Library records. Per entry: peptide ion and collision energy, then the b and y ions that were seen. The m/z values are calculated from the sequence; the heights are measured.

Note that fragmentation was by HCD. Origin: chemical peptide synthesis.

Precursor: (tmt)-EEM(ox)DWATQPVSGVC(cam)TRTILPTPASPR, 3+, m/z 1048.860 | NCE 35
{175.119, 272} y1
{272.172, 136} y2
{359.213, 363} b1
{488.255, 318} b2
{527.294, 182} y5
{604.859, 45} y11++
{635.291, 45} b3
{655.383, 45} y12++
{725.394, 363} y7
{735.398, 45} y13++
{750.318, 318} b4
{813.443, 182} y15++
{838.478, 182} y8
{856.959, 136} y16++
{906.493, 45} y17++
{936.397, 91} b5
{951.562, 136} y9
{955.020, 500} y18++
{1019.049, 272} y19++
{1052.610, 182} y10
{1069.573, 227} y20++
{1105.092, 318} y21++
{1108.482, 136} b7
{1198.131, 999} y22++
{1210.593, 45} b19++
{1236.540, 136} b8
{1255.645, 227} y23++

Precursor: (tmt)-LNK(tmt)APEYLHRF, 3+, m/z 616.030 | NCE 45
{166.086, 50} y1
{322.187, 200} y2
{343.254, 360} b1
{407.781, 320} b3++
{443.300, 370} b4++
{457.297, 270} b2
{459.246, 130} y3
{491.826, 50} b5++
{556.347, 999} b6++
{572.330, 140} y4
{637.879, 340} b7++
{694.421, 110} b8++
{735.394, 240} y5
{752.417, 50} y10++
{814.555, 40} b3
{864.436, 50} y6
{961.489, 270} y7
{1032.526, 80} y8
{1389.784, 40} y9

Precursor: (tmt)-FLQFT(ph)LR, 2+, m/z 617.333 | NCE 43
{175.119, 999} y1
{288.203, 420} y2
{377.239, 719} b1
{490.323, 709} b2
{618.381, 869} b3
{765.450, 170} b4

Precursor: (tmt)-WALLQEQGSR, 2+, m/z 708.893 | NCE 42
{175.119, 450} y1
{262.151, 40} y2
{319.172, 150} y3
{416.250, 629} b1
{447.231, 420} y4
{487.287, 919} b2
{576.274, 100} y5
{600.371, 999} b3
{704.332, 100} y6
{713.455, 410} b4
{817.416, 170} y7
{841.513, 190} b5
{930.500, 170} y8
{970.556, 90} b6
{1001.537, 290} y9
{1098.615, 20} b7

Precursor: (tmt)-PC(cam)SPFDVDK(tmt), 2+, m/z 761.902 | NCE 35
{327.223, 10} b1
{376.276, 999} y1
{475.263, 10} y6++
{487.254, 280} b2
{491.303, 170} y2
{574.286, 320} b3
{590.371, 390} y3
{705.398, 100} y4
{818.407, 60} b5
{852.466, 30} y5
{933.434, 450} b6
{949.519, 260} y6
{1032.502, 50} b7
{1036.551, 80} y7
{1147.529, 210} b8
{1196.582, 30} y8

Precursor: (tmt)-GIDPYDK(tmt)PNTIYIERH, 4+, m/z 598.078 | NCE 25
{156.593, 10} y2++
{277.656, 30} y4++
{312.178, 20} y2
{359.188, 160} y5++
{400.276, 20} b2
{415.730, 30} y6++
{441.220, 80} y3
{466.253, 20} y7++
{500.623, 30} y10+++
{515.303, 320} b3
{523.275, 10} y8++
{554.305, 190} y4
{571.801, 190} y9++
{612.355, 110} b4
{624.355, 999} b7++
{625.670, 250} y13+++
{717.368, 659} y5
{729.903, 80} b9++
{745.412, 90} b15+++
{750.430, 50} y10++
{775.419, 20} b5
{780.427, 320} b10++
{807.944, 100} y11++
{830.452, 70} y6
{836.969, 180} b11++
{889.475, 10} y12++
{890.446, 30} b6
{918.501, 30} b12++
{931.500, 30} y7
{1045.542, 20} y8
{1142.595, 40} y9

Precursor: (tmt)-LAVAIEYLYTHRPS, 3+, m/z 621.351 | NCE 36
{203.103, 90} y2
{248.635, 60} y4++
{299.159, 80} y5++
{343.254, 60} b1
{359.204, 90} y3
{380.690, 90} y6++
{414.291, 140} b2
{437.233, 60} y7++
{496.263, 240} y4
{513.360, 370} b3
{518.764, 50} y8++
{583.285, 10} y9++
{584.397, 999} b4
{597.310, 460} y5
{697.481, 440} b5
{760.374, 719} y6
{826.524, 779} b6
{830.475, 30} b12++
{873.458, 290} y7
{989.587, 210} b7
{1036.521, 170} y8
{1102.671, 40} b8
{1165.564, 100} y9

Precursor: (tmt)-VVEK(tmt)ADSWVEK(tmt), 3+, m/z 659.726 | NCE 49
{329.239, 999} b1
{376.276, 589} y1
{428.307, 440} b2
{457.807, 60} b4++
{493.326, 30} b5++
{505.318, 390} y2
{550.839, 440} b6++
{557.350, 380} b3
{594.355, 100} b7++
{604.387, 200} y3
{687.395, 20} b8++
{790.466, 60} y4
{877.498, 120} y5
{992.525, 20} y6
{1063.562, 20} y7
{1100.672, 30} b6
{1187.704, 30} b7

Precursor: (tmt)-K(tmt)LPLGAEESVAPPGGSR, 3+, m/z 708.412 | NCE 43
{175.119, 390} y1
{237.127, 110} y5++
{262.151, 40} y2
{285.653, 210} y6++
{294.218, 609} b1++
{319.172, 40} y3
{350.760, 819} b2++
{376.194, 160} y4
{399.286, 210} b3++
{455.828, 470} b4++
{473.247, 619} y5
{484.339, 709} b5++
{519.857, 480} b6++
{570.299, 999} y6
{584.379, 749} b7++
{587.428, 619} b1
{641.337, 519} y7
{648.900, 679} b8++
{692.416, 500} b9++
{700.512, 310} b2
{740.405, 200} y8
{741.950, 40} b10++
{797.565, 30} b3
{827.437, 340} y9
{910.649, 70} b4
{956.480, 150} y10
{967.670, 70} b5
{1038.708, 30} b6
{1085.522, 90} y11
{1156.559, 50} y12
{1167.750, 40} b7
{1213.581, 170} y13
{1296.793, 30} b8
{1326.665, 40} y14
{1423.718, 140} y15
{1536.802, 40} y16

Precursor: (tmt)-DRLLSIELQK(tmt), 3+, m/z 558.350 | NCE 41
{251.153, 370} b2++
{307.695, 50} b3++
{345.197, 200} b1
{364.237, 100} b4++
{376.276, 999} y1
{407.753, 370} b5++
{464.295, 220} b6++
{501.298, 90} b2
{504.334, 889} y2
{528.816, 889} b7++
{585.358, 180} b8++
{617.418, 539} y3
{649.388, 140} b9++
{664.927, 100} y9++
{727.466, 110} b4
{746.461, 460} y4
{814.498, 210} b5
{859.545, 100} y5
{927.582, 70} b6
{946.577, 140} y6
{1056.625, 500} b7
{1169.709, 100} b8
{1172.745, 50} y8
{1297.768, 60} b9